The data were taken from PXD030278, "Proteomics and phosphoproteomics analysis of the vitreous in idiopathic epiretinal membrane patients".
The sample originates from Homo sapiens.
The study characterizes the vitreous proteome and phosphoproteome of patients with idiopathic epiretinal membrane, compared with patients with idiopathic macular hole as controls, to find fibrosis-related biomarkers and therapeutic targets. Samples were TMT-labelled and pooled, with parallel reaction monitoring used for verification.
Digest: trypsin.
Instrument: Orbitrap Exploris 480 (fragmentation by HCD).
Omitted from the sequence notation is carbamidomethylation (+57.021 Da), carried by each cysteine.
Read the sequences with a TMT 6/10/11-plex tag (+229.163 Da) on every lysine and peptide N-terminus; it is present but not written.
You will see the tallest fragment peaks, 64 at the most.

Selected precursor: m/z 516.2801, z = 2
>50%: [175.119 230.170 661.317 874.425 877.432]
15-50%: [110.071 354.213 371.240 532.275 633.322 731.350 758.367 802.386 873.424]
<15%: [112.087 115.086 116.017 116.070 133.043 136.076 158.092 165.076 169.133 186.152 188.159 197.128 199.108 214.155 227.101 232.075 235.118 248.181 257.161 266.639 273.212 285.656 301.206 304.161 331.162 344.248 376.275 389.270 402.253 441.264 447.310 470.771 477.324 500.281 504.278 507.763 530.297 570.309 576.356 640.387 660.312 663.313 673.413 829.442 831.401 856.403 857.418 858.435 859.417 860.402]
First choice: AACEPVR - high, 99%
Modifications: only the fixed ones
Formula: C40[13C]4H75N12[15N]O13S
Monoisotopic mass: 1030.5433 Da
Termini: one end was not made by the enzyme
Fragment assignments:
  661.317 b4
  175.119 y1
  230.170 cleaved tag
  371.240 y3
  532.275 b3
  633.322 a4
  354.213 y3-NH3
  731.350 y6
  758.367 b5
  301.206 b1
  169.133 int. PV-CO
  660.312 y5
  158.092 y1-NH3
  504.278 a3
  273.212 a1
  197.128 int. PV
  112.087 immonium R-NH3
  257.161 y2-NH3
  344.248 a2
  133.043 immonium C(cam)
  500.281 y4
  199.108 int. EP-CO
  507.763 precursor-NH3++
  232.075 int. AC
  227.101 int. EP